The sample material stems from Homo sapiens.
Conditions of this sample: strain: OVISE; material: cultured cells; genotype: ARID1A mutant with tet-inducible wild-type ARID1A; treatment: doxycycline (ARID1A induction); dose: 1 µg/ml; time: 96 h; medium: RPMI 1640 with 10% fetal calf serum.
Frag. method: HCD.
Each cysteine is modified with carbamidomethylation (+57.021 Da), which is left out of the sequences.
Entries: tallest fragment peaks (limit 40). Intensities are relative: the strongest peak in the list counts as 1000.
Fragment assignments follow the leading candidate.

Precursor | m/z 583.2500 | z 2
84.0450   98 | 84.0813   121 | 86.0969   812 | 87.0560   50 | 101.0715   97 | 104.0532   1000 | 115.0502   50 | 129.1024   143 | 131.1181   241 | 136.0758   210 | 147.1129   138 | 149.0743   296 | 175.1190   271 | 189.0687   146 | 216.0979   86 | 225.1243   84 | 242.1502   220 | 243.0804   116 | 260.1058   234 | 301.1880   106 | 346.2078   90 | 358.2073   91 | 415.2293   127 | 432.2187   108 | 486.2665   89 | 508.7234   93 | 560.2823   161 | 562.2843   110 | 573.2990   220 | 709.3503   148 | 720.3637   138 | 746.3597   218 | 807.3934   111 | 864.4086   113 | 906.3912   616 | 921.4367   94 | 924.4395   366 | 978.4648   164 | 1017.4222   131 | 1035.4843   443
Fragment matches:
Imm-M 104.0532
y6 906.3912
y1 175.1190
b2 260.1058
y5 746.3597
y4 560.2823
y7-NH3 1017.4222
b2-NH3 243.0804
y3 432.2187
Imm-E-H2O 84.0450
Imm-Q 101.0715
y7-H2O^2+ 508.7234
Match: MQCWQQER (prob. 99%)
PTMs: only the fixed ones
Cleavages seen: 5 of 7